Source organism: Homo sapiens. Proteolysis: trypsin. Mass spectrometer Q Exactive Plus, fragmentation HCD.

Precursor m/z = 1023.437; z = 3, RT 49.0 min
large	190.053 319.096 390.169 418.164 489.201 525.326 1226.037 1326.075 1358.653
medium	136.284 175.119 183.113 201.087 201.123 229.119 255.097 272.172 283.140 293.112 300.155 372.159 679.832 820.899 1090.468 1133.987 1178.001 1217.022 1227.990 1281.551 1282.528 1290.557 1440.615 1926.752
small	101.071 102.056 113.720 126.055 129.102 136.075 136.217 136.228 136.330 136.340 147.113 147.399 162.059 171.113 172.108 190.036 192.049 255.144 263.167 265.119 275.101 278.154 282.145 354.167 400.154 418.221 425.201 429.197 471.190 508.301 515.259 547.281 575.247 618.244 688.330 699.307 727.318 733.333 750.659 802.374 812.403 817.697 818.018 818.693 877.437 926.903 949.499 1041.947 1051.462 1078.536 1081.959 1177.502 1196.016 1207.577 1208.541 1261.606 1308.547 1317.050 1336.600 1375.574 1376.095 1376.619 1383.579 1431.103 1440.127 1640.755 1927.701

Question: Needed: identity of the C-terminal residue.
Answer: Arginine, R.

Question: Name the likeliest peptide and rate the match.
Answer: (ac)-M(ox)EVAEPSSPTEEEEEEEEHSAEPRPR [99%]

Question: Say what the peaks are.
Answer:
* 102.056 = Imm-E
* 162.059 = a1
* 171.113 = int(VA)
* 175.119 = y1
* 190.053 = b1
* 201.087 = int(AE)
* 201.123 = int(EV-CO)
* 229.119 = int(EV)
* 255.097 = b2-CH4SO
* 255.144 = y2-NH3
* 263.167 = y4++
* 272.172 = y2
* 282.145 = int(EVA-H2O)
* 300.155 = int(EVA)
* 319.096 = b2
* 354.167 = b3-CH4SO
* 390.169 = a3
* 400.154 = b3-H2O
* 418.164 = b3
* 425.201 = b4-CH4SO
* 429.197 = int(EVAE)
* 471.190 = b4-H2O
* 489.201 = b4
* 508.301 = y4-NH3
* 525.326 = y4
* 618.244 = b5
* 733.333 = y12++
* 926.903 = y15++
* 949.499 = y8
* 1041.947 = y17++
* 1078.536 = y9
* 1081.959 = y18-NH3++
* 1090.468 = y18++
* 1133.987 = y19++
* 1177.502 = y20++
* 1178.001 = y20++ M+1
* 1207.577 = y10
* 1217.022 = y21-H2O++
* 1226.037 = y21++
* 1281.551 = y22-H2O++
* 1290.557 = y22++
* 1326.075 = y23++
* 1440.127 = y25++
* 1926.752 = b17-CH4SO

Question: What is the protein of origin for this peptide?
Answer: BRISC and BRCA1-A complex member 1 (BABAM1, Q9NWV8), residues 1 to 26.

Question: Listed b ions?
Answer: b1, b2, b3, b4 and b5.

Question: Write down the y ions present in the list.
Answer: y1, y2, y4, y8, y9, y10, y12, y15, y17, y18, y19, y20, y21, y22, y23 and y25.

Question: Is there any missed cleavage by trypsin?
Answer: No site was missed.